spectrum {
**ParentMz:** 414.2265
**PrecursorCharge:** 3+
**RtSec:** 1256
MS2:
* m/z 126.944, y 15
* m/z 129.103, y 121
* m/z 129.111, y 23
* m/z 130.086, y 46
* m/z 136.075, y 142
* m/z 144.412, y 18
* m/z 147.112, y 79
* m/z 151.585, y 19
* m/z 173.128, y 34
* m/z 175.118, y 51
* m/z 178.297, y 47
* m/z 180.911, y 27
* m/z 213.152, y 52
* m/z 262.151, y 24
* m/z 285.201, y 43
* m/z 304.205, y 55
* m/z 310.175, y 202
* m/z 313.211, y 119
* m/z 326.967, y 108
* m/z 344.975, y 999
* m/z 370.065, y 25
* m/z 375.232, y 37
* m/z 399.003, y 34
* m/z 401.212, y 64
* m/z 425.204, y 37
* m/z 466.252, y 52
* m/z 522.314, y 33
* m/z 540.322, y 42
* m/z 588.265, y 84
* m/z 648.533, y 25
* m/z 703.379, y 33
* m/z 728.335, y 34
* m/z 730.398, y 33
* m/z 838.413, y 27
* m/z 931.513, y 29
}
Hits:
  RKPASIYDYK (almost certain)
Theoretical neutral mass: 1239.6612 Da
Error: -2.8 ppm
Cleavages seen: 6 of 9
Observed mass: 1239.658 Da
Residues whose order the peaks leave open: R1-K2, P3-S5
Identified fragments: 147.112 y1+ +K | 310.175 y2+ +Y | 425.204 y3+ +D | 588.265 y4+ +Y | 285.201 b2+ +RK | 540.322 b5+ +PAS | 466.252 b8++ +IYD | 129.103 y1-H2O+ | 130.086 y1-NH3+ | 522.314 b5-H2O+ | 262.151 b5-NH3++ | 129.111 a1+ | 136.075 Y immonium

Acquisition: Digested with trypsin. Tandem mass spectra were obtained on LTQ Orbitrap Elite by means of HCD fragmentation.